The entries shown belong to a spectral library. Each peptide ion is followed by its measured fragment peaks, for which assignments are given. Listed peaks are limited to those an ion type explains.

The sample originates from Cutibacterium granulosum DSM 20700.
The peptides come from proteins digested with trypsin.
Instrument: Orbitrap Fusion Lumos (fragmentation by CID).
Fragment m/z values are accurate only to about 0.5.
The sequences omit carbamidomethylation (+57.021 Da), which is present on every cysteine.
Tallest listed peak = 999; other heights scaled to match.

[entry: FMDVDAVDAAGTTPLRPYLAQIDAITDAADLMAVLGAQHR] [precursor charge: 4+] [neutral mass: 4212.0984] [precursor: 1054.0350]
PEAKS
(394.17 | 310) b3 / (465.22 | 166) a4 / (493.30 | 104) b4 / (568.35 | 440) y5 /
(569.29 | 111) y5 M+1 / (608.35 | 176) b5 / (679.38 | 278) b6 / (681.39 | 392) y6 /
(778.32 | 176) b7 / (780.44 | 274) y7 / (851.61 | 260) y8 / (852.63 | 123) y8 M+1 /
(964.38 | 172) b9 / (974.32 | 470) y27^3+ / (982.62 | 159) y9 / (991.38 | 161) y19^2+ /
(1017.47 | 256) b10-18 or b19^2+ / (1035.56 | 237) b10 / (1036.59 | 120) b10 M+1 / (1084.37 | 335) y31^3+ /
(1092.64 | 126) b11 / (1095.64 | 109) y10 / (1108.01 | 109) y32^3+ or b21-18^2+ / (1146.36 | 675) y33^3+ /
(1147.07 | 144) y22^2+ / (1179.43 | 450) y34^3+ / (1193.65 | 185) b12 or y11-17 / (1241.47 | 999) y36^3+
END
ID confidence: 0.99

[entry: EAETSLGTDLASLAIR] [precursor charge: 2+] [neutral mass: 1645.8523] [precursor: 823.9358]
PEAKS
(288.19 | 87) y2 / (312.16 | 55) b3-18 / (359.22 | 253) y3 / (413.13 | 60) b4-18 /
(472.36 | 178) y4 / (500.23 | 72) b5-18 / (559.38 | 566) y5 / (560.37 | 125) y5 M+1 /
(613.29 | 279) b6-18 / (630.40 | 261) y6 / (670.28 | 91) b7-18 / (688.31 | 89) b7 /
(743.54 | 161) y7 / (771.35 | 108) b8-18 / (772.32 | 66) b8-18 M+1 / (814.92 | 188) prec-18^2+ /
(858.58 | 226) y8 / (859.47 | 69) y8 M+1 / (886.59 | 49) b9-18 / (904.39 | 70) b9 /
(959.65 | 282) y9 / (960.54 | 64) y9 M+1 / (998.68 | 106) y10-18 / (1016.65 | 999) y10 /
(1070.61 | 118) b11-18 / (1088.57 | 119) b11 / (1089.59 | 51) b11 M+1 / (1129.79 | 272) y11 /
(1130.75 | 157) y11 M+1 / (1157.60 | 41) b12-18 / (1175.71 | 42) b12 / (1216.76 | 168) y12 /
(1217.81 | 77) y12 M+1 / (1270.72 | 45) b13-18 / (1288.68 | 59) b13 / (1317.84 | 59) y13 /
(1318.87 | 41) y13 M+1 / (1359.75 | 66) b14 / (1472.83 | 70) b15
END
ID confidence: 0.99

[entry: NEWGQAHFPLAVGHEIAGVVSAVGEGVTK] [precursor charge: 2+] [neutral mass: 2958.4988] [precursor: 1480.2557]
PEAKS
(590.44 | 197) y6 / (689.50 | 209) y7 / (823.41 | 167) b7 / (847.49 | 293) y9 /
(848.38 | 156) y9 M+1 / (942.52 | 107) a8 / (946.62 | 178) y10 / (947.60 | 122) y10 M+1 /
(953.44 | 273) b8-17 / (954.64 | 130) b8-17 M+1 / (970.52 | 859) b8 / (971.47 | 317) b8 M+1 /
(1102.78 | 223) y12 / (1173.85 | 212) y13 / (1174.66 | 163) y13 M+1 / (1185.94 | 186) b23^2+ /
(1234.78 | 98) b11-17 / (1286.75 | 186) y14 / (1287.78 | 163) y14 M+1 / (1333.88 | 178) b12-17 /
(1350.81 | 251) b12 / (1351.72 | 225) b12 M+1 / (1416.00 | 234) y15 / (1416.87 | 152) y15 M+1 /
(1544.95 | 139) b14 / (1552.84 | 137) y16 / (1553.99 | 98) y16 M+1 / (1610.00 | 560) y17 /
(1611.09 | 329) y17 M+1 / (1673.89 | 108) b15 / (1709.17 | 199) y18 / (1710.05 | 173) y18 M+1 /
(1780.03 | 131) y19 / (1787.04 | 196) b16 / (1857.92 | 327) b17 / (1859.01 | 103) b17 M+1 /
(1990.27 | 811) y21 / (1991.23 | 999) y21 M+1
END
ID confidence: 0.99

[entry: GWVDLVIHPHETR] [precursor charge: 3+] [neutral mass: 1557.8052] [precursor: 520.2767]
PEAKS
(216.12 | 185) a2 / (226.11 | 41) b2-18 / (244.09 | 531) b2 / (276.07 | 27) y2 /
(343.20 | 123) b3 / (436.34 | 83) y7-18^2+ / (445.25 | 48) y7^2+ / (458.21 | 21) b4 /
(495.02 | 123) y8^2+ / (551.49 | 68) y9^2+ / (571.29 | 41) b5 / (609.06 | 551) y10^2+ /
(639.32 | 30) y5 / (658.61 | 999) y11^2+ / (670.43 | 25) b6
END
ID confidence: 0.99